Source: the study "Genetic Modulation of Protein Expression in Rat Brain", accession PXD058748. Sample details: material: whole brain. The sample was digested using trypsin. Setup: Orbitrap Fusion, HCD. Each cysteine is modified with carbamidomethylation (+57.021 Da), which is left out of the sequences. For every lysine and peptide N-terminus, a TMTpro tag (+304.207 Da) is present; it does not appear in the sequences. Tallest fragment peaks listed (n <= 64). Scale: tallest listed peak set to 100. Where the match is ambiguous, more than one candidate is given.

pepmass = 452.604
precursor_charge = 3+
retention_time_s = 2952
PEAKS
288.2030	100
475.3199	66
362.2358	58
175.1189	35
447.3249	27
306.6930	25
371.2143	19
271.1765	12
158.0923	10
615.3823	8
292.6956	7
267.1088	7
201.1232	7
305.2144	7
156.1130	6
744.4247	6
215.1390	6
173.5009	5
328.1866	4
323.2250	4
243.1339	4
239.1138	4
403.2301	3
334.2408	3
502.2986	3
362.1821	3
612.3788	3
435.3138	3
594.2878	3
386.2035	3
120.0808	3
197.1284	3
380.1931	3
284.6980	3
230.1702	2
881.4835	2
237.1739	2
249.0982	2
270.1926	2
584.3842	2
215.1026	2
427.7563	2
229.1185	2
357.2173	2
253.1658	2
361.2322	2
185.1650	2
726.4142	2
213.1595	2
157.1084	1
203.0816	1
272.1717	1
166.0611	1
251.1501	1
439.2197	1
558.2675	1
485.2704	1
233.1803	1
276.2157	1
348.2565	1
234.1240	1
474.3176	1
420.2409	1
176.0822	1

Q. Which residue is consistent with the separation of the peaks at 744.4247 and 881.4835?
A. The distance between the peaks is 137.0588, which fits the residue mass of histidine (H), 137.0589.

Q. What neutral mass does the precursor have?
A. Result 1354.790 Da; calc: (m/z − 1.00728) × 3.

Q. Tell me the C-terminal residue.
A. Arginine, written R.

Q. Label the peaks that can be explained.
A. {"175.12": "y1 +R", "288.20": "y2 +I", "403.23": "y3 +D", "502.30": "y4 +V", "615.38": "y5 +L", "744.42": "y6 +E", "881.48": "y7 +H", "362.24": "b1 +G", "475.32": "b2 +I", "612.38": "b3 +H", "306.69": "b3^2+", "371.21": "b4^2+ +E", "427.76": "b5^2+ +L", "157.11": "y1-18", "158.09": "y1-17", "270.19": "y2-18", "271.18": "y2-17", "386.20": "y3-17", "485.27": "y4-17", "726.41": "y6-18", "334.24": "a1", "447.32": "a2", "584.38": "a3", "185.17": "internal LV-28", "201.12": "internal DI-28", "213.16": "internal LV", "215.10": "internal VD", "215.14": "internal EL-28", "229.12": "internal DI", "239.11": "internal HE-28", "243.13": "internal EL", "249.10": "internal HE-18", "251.15": "internal IH", "267.11": "internal HE", "328.19": "internal LVD", "362.18": "internal IHE-18", "380.19": "internal IHE", "305.21": "tag ion"}

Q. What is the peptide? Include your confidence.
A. GIHELVDIR
Estimated probability: 99%
Other candidates: none

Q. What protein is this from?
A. Bromodomain containing 8 (Brd8, A0A8I6ATL0), residues 567 to 575.

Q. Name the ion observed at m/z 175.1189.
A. At m/z 175.1189 the ion is y1, which denotes the last residue (R), charge 1+.

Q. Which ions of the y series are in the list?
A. y1, y2, y3, y4, y5, y6 and y7.